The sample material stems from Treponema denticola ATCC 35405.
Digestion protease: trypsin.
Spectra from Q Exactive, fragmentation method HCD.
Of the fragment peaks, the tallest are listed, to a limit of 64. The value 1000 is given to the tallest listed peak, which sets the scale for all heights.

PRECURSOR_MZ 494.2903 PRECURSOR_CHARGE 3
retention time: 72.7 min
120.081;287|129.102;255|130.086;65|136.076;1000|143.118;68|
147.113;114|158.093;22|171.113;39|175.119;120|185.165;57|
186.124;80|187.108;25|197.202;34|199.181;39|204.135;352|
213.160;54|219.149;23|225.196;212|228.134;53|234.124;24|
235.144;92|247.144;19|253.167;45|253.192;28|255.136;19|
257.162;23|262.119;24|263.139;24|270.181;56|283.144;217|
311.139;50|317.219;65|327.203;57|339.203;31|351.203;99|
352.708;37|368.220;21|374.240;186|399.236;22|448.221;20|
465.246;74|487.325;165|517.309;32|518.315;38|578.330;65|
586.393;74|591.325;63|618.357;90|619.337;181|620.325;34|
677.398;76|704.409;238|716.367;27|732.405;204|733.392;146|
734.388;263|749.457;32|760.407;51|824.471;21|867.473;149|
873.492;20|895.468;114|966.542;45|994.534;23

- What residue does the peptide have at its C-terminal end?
  Lysine [K].

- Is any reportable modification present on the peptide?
  No.

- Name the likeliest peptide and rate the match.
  {"LREYGLYVLGIGK": "confident"}

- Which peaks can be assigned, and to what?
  {"129.102": "y(1)-H2O", "130.086": "y(1)-NH3", "136.076": "Imm-Y", "147.113": "y(1)", "186.124": "y(2)-H2O", "187.108": "y(2)-NH3", "204.135": "y(2)", "228.134": "int GIG", "253.167": "b(2)-NH3", "270.181": "int VLG", "317.219": "y(3)", "374.240": "y(4)", "399.236": "b(3)", "487.325": "y(5)", "586.393": "y(6)", "704.409": "a(6)", "732.405": "b(6)", "749.457": "y(7)", "867.473": "a(7)", "895.468": "b(7)", "966.542": "a(8)", "994.534": "b(8)"}

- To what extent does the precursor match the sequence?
  The computed m/z is 494.2889; the error is therefore +2.8 ppm.